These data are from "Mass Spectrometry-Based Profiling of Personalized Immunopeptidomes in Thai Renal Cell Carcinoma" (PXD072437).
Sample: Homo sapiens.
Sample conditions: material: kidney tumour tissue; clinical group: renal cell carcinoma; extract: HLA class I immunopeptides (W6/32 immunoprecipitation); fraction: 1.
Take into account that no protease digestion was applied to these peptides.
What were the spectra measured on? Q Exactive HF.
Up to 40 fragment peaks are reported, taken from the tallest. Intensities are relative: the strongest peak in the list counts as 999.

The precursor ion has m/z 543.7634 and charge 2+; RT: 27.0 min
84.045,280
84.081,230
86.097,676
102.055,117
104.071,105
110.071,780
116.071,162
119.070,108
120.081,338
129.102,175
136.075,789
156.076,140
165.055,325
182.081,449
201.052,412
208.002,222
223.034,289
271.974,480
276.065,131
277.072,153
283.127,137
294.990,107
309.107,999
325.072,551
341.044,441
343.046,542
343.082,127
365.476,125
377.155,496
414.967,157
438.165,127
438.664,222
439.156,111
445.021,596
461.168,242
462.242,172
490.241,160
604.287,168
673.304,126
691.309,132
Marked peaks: {"y(1)": 182.081, "y(2)": 283.127, "b(3)": 377.155, "b(4)": 490.241, "b(5)": 604.287, "b(6)": 691.309, "b(6)-H2O": 673.304, "a(1)": 84.045, "a(4)": 462.242, "Imm-L/I": 86.097, "Imm-H": 110.071, "Imm-Y": 136.075}
Candidate sequences:
1. (-17.03)-QQHINSLTY (0.99)
PTMs: cyclisation to pyroglutamate on the N-terminus
Mass error: -1.8 ppm
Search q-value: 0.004
Measured neutral mass: 1085.512 Da